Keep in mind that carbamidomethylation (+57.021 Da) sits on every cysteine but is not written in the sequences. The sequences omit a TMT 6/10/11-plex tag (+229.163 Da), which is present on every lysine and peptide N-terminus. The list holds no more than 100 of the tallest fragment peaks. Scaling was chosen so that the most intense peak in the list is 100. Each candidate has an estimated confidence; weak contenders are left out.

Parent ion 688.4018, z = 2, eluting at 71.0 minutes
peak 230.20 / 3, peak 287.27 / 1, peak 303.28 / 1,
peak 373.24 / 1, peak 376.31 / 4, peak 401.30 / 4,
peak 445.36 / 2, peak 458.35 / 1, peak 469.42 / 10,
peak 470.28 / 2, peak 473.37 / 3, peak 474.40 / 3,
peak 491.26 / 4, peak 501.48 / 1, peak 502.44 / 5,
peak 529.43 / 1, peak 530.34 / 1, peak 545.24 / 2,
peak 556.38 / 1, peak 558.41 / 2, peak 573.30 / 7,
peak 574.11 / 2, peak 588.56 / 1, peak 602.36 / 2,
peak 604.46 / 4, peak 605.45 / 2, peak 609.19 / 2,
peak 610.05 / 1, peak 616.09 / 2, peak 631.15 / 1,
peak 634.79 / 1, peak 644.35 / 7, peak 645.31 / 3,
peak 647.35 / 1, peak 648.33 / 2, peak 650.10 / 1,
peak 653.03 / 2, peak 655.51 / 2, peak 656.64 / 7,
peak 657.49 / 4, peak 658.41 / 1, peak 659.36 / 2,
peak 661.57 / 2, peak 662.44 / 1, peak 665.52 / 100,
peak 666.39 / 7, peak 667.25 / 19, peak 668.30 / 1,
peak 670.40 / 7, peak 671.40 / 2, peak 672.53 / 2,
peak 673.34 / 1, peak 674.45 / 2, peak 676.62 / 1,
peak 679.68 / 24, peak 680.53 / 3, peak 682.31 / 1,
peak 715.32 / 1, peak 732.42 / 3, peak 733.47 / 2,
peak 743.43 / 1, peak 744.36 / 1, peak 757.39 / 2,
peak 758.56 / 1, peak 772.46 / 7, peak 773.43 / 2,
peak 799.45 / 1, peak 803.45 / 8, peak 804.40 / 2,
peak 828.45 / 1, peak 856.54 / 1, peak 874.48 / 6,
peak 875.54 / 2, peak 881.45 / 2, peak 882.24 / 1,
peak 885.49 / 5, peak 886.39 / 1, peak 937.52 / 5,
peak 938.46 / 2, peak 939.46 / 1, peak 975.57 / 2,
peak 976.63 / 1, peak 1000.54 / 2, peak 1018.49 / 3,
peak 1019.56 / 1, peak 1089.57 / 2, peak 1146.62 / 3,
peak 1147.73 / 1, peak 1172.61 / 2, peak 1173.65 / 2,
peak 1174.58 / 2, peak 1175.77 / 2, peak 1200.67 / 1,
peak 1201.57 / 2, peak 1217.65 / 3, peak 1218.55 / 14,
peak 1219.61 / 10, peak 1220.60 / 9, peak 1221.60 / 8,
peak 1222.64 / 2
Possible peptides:
1. GNTAAQLS(fo)K | probable, 90%
Elemental formula: C53[13C]8H104N14[15N]2O19 | Error: +1.3 ppm | Matched intensity: 26% | Bonds covered: 7 of 8
Matched peaks: 376.31 [y1], 401.30 [b2], 473.37 [y2-H2O], 491.26 [y2], 573.30 [b4], 574.11 [b4 isotope], 604.46 [y3], 605.45 [y3 isotope], 644.35 [b5], 645.31 [b5 isotope], 679.68 [parent-H2O++], 732.42 [y4], 733.47 [y4 isotope], 772.46 [b6], 773.43 [b6 isotope], 803.45 [y5], 804.40 [y5 isotope], 874.48 [y6], 875.54 [y6 isotope], 885.49 [b7], 886.39 [b7 isotope], 975.57 [y7], 976.63 [y7 isotope], 1000.54 [b8]

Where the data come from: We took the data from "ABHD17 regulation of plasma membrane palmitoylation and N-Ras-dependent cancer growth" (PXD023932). The analysed material came from Homo sapiens. The study characterises ABD957, a selective covalent inhibitor of ABHD17 depalmitoylases, and its effects on N-Ras and proteome-wide protein palmitoylation in NRAS-mutant acute myeloid leukemia cells. OCI-AML3 cells were treated with inhibitors (for example ABD957 or Palmostatin M) and metabolically labelled in situ with the alkyne fatty acid probe 17-ODYA. Labelled proteins were then enriched and quantified by LC-MS. Conditions of this sample: strain: OCI-AML3; material: cells. Proteins were cut into peptides with trypsin. Fragmentation | CID. Fragment tolerance: 0.5 m/z.